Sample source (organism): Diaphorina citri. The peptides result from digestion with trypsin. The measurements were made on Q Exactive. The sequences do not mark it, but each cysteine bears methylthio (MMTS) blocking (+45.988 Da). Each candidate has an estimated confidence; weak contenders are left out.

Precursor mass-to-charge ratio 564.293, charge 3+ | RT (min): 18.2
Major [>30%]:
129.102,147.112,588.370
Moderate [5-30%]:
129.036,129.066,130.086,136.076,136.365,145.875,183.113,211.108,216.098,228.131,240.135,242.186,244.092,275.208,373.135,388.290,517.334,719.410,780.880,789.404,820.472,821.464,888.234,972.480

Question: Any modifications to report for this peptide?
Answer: No reportable modification.

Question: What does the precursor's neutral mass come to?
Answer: 1689.857 Da; that is (m/z − 1.00728) times 3.

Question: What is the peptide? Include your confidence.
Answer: INEEEKQTMAEIKK, high

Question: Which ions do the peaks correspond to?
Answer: 129.102 is y1-H2O; 130.086 is y1-NH3; 147.112 is y1; 211.108 is b2-NH3; 216.098 is internal-NE-CO; 228.131 is b2; 242.186 is internal-IK; 244.092 is internal-NE; 275.208 is y2; 373.135 is internal-NEE; 388.290 is y3; 517.334 is y4; 588.370 is y5; 719.410 is y6; 780.880 is y13-NH3++; 789.404 is y13++; 820.472 is y7